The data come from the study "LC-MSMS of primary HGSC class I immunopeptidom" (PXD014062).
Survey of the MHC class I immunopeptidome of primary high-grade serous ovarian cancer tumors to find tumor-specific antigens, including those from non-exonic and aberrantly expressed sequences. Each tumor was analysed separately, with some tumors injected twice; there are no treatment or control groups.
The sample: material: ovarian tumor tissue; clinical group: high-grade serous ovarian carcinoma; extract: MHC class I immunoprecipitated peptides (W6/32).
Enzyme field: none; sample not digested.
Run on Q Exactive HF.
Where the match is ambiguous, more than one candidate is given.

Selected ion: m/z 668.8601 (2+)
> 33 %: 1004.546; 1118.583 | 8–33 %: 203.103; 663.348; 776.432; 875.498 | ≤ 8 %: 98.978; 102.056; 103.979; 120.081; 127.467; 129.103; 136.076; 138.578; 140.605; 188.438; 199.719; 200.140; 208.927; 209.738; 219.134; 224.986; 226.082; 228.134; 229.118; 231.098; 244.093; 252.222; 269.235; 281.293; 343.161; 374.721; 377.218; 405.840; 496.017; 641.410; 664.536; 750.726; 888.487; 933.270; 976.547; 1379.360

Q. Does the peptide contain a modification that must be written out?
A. No, none.

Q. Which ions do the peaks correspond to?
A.
b9+ 1118.58
b8+ 1004.55
b6+ 776.43
b7+ 875.50
a2+ 203.10
b5+ 663.35
a8+ 976.55
internal NL-CO 200.14
b2+ 231.10
imm(Y) 136.08
internal EN-H2O 226.08
internal NL 228.13
internal VE 229.12
y2+ 219.13
internal VEN 343.16
imm(E) 102.06
internal EN 244.09

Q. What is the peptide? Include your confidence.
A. TEYRLIVENLS
Assignment confidence: 0.99

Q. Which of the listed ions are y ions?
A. y2.

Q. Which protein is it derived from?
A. Serine/arginine-rich splicing factor 4 (SRSF4, Q08170), residues 102 to 112; the same sequence is also encoded elsewhere (other genes: 1).

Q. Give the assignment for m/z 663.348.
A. That peak, m/z 663.348, is b5+: the first 5 residues (TEYRL), charge 1+.